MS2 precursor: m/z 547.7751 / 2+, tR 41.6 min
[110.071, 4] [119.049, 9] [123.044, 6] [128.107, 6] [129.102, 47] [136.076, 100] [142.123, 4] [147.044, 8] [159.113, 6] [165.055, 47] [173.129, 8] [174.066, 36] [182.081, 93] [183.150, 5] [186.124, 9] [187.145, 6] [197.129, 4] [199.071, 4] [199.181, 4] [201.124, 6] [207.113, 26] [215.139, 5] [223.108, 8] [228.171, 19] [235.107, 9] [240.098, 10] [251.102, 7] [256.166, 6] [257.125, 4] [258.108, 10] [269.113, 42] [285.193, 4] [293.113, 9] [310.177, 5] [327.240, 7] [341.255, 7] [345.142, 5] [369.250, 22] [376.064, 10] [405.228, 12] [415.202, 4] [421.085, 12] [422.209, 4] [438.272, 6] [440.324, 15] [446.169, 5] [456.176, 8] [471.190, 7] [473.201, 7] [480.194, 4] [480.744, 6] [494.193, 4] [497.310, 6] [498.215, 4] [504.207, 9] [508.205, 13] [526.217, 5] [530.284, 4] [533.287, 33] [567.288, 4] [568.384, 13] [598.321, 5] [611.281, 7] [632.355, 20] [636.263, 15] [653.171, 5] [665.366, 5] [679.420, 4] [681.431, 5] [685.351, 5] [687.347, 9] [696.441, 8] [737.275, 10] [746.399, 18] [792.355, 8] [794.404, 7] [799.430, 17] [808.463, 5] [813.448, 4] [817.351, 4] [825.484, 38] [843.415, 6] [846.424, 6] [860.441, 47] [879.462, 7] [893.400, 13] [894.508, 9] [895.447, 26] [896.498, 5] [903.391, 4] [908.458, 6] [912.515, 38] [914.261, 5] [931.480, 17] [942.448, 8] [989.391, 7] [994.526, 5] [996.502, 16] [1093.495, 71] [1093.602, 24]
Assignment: YANNVQRVM, 0.99
Modified residues: none | Chemical formula: C46H75N15O14S | Calculated monoisotopic mass: 1093.5339 Da | Precursor error: +1.6 ppm | Share of listed intensity explained: 23% | Source protein: Lysophospholipid acyltransferase LPCAT4 (LPCAT4, Q643R3) | Location: 285-293 | Protein's organism: Homo sapiens | Neutral mass: 1093.536 Da | Order taken from the database: V8-M9
Assignments:
136.08 Y immonium
207.11 a2
235.11 b2
405.23 y3
415.20 b7-17^2
422.21 y7-17^2
446.17 b4-17
533.29 y4
632.36 y5
746.40 y6
843.42 y7-17
846.42 b7
860.44 y7
931.48 y8
Apparently also in the isolation window: VKVIQQESY, charge 2, m/z 547.30; its peaks: y1 182.08, b2 228.17, y2 269.11, b3 327.24, b4 440.32, y4 526.22, b5 568.38, b6 696.44, b7 825.48, b8 912.52, y8 994.53

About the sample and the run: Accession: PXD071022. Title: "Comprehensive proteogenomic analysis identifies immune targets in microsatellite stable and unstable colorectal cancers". The specimen is from Homo sapiens. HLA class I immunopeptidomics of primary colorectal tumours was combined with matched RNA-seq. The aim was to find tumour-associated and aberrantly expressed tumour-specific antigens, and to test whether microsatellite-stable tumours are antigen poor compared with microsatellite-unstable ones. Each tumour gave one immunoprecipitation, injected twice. The sample: material: primary tumor tissue (colon); clinical group: colorectal adenocarcinoma; extract: HLA class I peptides (W6/32 immunoprecipitation). Enzyme field: none; sample not digested. Spectra from Orbitrap Ascend.